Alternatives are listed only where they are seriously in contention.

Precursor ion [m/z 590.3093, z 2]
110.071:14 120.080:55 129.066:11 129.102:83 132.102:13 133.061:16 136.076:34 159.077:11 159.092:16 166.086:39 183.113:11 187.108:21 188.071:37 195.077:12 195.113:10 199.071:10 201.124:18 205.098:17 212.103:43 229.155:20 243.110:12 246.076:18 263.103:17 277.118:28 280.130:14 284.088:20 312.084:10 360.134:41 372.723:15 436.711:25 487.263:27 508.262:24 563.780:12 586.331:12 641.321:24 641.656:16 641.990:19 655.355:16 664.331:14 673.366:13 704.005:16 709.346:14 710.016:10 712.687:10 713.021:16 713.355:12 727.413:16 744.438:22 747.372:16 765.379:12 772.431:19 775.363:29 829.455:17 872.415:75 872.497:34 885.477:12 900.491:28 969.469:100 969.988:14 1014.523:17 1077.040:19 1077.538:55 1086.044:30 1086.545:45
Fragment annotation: 166.086 y1 | 280.130 y2 | 487.263 b4 | 586.331 b5 | 673.366 b6 | 772.431 b7 | 829.455 b8 | 900.491 b9 | 263.103 y2-NH3 | 655.355 b6-H2O | 744.438 a7 | 872.497 a9 | 120.080 imm F
Putative IDs:
#1 RSKDVSVGANF, probability 0.99
Modified residues: none | Formula: C50H82N16O17 | Monoisotopic mass: 1178.6044 Da | Mass error: -0.3 ppm | Explained intensity: 21% | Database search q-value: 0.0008 | Protein match: BPL/LPL catalytic domain-containing protein (bpl-1, Q9BI98) | Species: Caenorhabditis elegans | Measured neutral mass: 1178.604 Da | Residues whose order the peaks leave open: R1-D4

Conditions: organism=Caenorhabditis elegans. Experimental condition: strain: syp-4::ha(ie29); gfp::cosa-1(meIs8); genotype: HA-tagged SYP-4, GFP-tagged COSA-1; material: meiotic nuclei from germline; time: young adult (48 hours after L1); medium: peptone-enriched nematode growth medium with E. coli OP50; treatment: bait: anti-HA antibody (SYP-4::HA); extract: anti-HA immunoprecipitation, in-gel digestion. Cleaved with chymotrypsin.